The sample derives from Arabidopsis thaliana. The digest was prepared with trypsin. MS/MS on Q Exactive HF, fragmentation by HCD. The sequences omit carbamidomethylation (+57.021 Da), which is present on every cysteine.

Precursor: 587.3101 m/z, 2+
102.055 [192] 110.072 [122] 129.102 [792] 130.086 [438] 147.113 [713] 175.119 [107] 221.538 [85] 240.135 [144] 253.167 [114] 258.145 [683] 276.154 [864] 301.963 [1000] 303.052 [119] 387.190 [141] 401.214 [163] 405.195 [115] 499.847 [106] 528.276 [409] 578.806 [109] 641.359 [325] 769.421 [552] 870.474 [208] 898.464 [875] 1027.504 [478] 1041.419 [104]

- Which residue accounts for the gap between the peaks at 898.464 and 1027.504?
  Observed 129.040, residue mass 129.043, matched to glutamate (E).

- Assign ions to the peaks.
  {"898.464": "b7", "276.154": "y2", "129.102": "y1-H2O", "147.113": "y1", "258.145": "y2-H2O", "769.421": "b6", "1027.504": "b8", "130.086": "y1-NH3", "528.276": "b4", "641.359": "b5", "102.055": "imm(E)", "387.190": "y3-H2O", "405.195": "y3", "253.167": "b2-NH3"}

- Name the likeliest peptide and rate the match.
  IREEIQEEK (99%)

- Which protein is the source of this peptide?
  (thale cress) hypothetical protein (AT9943_LOCUS12349, A0A7G2ETK8), residues 118 to 126 (not unique: other genes encoding it, 4).

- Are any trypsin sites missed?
  1; cleavage was missed after R2.

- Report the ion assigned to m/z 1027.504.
  Identity of m/z 1027.504: b8 - the first 8 residues (IREEIQEE), charge 1+.

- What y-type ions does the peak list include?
  y1, y2 and y3.